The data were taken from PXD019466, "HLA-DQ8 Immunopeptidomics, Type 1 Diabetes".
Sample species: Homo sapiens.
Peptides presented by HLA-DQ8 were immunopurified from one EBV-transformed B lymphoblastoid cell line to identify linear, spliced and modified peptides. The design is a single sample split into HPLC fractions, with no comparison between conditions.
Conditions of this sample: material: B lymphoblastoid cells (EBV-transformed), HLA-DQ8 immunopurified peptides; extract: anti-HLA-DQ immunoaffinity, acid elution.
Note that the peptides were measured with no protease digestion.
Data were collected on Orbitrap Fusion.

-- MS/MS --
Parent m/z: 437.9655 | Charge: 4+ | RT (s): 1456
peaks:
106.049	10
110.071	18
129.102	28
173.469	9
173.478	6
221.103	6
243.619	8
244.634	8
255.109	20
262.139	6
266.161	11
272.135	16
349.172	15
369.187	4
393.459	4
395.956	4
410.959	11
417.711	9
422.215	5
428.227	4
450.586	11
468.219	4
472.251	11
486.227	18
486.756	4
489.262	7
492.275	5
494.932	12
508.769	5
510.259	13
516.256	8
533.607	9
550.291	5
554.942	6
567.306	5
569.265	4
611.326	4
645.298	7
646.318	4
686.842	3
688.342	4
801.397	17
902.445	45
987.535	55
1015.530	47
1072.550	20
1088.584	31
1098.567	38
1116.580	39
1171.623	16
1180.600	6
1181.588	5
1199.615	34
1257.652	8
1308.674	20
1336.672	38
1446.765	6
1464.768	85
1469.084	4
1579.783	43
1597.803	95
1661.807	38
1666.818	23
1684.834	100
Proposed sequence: DRPFERTITM(+15.99)HKDS
Estimated probability: 0.99
Mods: oxidation on M10; Elemental formula: C73H117N23O25S; Theoretical neutral mass: 1747.8312 Da; Share of listed intensity explained: 49%; Bond coverage: 12 of 13; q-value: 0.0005; Neutral mass: 1747.833 Da
Identified fragments:
- 106.049: y1
- 349.172: y3
- 486.227: y4
- 243.619: y4++
- 272.135: b2
- 369.187: b3
- 516.256: b4
- 645.298: b5
- 801.397: b6
- 902.445: b7
- 1015.530: b8
- 1116.580: b9
- 510.259: b12+++
- 468.219: y4-H2O
- 569.265: y5-CH4SO
- 255.109: b2-NH3
- 1098.567: b9-H2O
- 1199.615: b10-CH4SO
- 1336.672: b11-CH4SO
- 1464.768: b12-CH4SO
- 987.535: a8
- 1088.584: a9
- 110.071: imm H